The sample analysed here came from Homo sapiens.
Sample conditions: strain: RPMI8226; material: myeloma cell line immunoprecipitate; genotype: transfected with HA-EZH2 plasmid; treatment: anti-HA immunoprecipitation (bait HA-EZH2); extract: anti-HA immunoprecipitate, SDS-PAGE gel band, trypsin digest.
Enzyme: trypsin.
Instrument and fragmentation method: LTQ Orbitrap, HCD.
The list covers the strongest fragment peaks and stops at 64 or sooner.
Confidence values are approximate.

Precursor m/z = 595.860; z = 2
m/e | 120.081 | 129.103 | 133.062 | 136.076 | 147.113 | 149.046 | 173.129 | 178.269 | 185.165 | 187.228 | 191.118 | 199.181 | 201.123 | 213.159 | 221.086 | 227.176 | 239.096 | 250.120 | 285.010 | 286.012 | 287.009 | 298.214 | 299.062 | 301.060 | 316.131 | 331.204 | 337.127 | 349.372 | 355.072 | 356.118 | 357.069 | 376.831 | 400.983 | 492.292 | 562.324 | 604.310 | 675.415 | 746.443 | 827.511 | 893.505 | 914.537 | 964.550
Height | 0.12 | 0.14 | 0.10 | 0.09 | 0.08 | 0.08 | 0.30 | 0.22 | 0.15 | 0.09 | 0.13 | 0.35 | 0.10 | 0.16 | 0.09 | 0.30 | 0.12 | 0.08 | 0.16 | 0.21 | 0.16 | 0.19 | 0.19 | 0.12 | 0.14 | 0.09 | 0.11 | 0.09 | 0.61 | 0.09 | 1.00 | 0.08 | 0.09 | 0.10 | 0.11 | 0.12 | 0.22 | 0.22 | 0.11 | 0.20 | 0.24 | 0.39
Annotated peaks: y9+ (964.550); a2+ (199.181); b2+ (227.176); y7+ (746.443); y6+ (675.415); y8+ (893.505); b3+ (298.214); y1-H2O+ (129.103); imm(F) (120.081); y5+ (562.324); y1+ (147.113)
Candidate: LLAFALADTKK
P(correct): 0.99
Chemical formula: C56H95N13O15; Bond coverage: 6 of 10; Measured neutral mass: 1189.705 Da